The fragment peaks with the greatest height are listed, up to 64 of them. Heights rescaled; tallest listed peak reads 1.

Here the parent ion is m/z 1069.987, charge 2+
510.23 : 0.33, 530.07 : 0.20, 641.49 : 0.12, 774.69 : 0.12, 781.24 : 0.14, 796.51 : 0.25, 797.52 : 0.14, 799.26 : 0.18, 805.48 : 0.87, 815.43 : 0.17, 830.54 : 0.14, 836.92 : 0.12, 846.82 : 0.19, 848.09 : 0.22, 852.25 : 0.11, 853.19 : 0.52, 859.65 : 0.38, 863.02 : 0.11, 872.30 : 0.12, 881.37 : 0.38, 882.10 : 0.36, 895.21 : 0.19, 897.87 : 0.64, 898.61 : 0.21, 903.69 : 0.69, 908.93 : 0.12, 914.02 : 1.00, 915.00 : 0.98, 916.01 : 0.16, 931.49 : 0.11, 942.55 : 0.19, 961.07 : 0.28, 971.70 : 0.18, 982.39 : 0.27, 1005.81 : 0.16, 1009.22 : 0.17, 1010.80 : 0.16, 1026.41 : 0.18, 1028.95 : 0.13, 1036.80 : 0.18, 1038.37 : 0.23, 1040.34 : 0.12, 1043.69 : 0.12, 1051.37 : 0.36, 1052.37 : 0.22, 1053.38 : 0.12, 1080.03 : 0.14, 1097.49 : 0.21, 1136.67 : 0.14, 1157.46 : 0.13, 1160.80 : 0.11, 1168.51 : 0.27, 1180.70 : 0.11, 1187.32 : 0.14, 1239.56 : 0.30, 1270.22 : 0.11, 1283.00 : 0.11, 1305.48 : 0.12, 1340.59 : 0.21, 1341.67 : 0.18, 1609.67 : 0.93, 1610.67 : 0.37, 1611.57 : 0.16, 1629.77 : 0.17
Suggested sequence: AFDPVPATTAADSNGDVSTM[Oxidation]R - confident
PTMs: oxidation on M20
Molecular formula: C88H139N25O35S
Calculated monoisotopic mass: 2137.9586 Da
Explained intensity: 34%
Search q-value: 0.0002
Source protein: Uncharacterized protein (CHLRE_03g193550v5, A8IWI1)
Location: 115-135
Taxon: Chlamydomonas reinhardtii
Measured neutral mass: 2137.959 Da
Order taken from the database: A1-F2, P4-V5, P6-T8, S13-N14, G15-V17, S18-R21
Ions assigned:
mz,ion
510.23,y4
781.24,y7
799.26,b8
805.48,y16²⁺
903.69,y18²⁺
961.07,y19²⁺
982.39,y9
1097.49,y10
1157.46,b12
1168.51,y11
1239.56,y12
1340.59,y13
1341.67,y13+i
1609.67,y16
1610.67,y16+i
1629.77,b17

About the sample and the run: Biological source: Chlamydomonas reinhardtii. Proteolysis: trypsin. Fragment m/z values are accurate only to about 0.5.